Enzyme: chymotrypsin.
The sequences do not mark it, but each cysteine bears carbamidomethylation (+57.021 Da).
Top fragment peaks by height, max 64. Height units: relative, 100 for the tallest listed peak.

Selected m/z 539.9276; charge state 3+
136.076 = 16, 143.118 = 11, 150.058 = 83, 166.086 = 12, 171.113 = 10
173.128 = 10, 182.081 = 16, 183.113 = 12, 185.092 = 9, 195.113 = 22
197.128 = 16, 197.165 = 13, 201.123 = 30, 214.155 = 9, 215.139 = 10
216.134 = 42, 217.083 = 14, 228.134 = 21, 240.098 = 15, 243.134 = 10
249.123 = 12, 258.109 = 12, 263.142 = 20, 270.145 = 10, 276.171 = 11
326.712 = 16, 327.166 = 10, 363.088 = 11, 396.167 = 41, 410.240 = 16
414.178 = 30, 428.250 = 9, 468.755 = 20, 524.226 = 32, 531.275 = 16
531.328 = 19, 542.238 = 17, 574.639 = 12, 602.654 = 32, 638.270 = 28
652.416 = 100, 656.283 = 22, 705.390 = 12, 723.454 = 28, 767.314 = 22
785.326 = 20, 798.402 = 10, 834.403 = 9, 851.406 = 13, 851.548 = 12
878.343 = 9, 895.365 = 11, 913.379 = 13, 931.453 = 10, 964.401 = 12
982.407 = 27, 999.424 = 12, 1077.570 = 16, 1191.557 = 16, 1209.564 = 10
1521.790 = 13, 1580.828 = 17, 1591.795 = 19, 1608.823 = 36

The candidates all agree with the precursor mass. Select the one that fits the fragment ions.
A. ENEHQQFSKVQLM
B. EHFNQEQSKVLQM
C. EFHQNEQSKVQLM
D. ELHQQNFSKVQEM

The answer is C. Matched b and y ion counts: 4 for A, 6 for B, 8 for C and 2 for D.

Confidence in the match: firm
Fragment matches: y1 150.06, a2 249.12, y2 263.14, b3-H2O 396.17, b3 414.18, b4-H2O 524.23, b4 542.24, b5-H2O 638.27, b5 656.28, y6 705.39, b6-H2O 767.31, b6 785.33, b7-H2O 895.37, b7 913.38, b8-H2O 982.41, b10-H2O 1209.56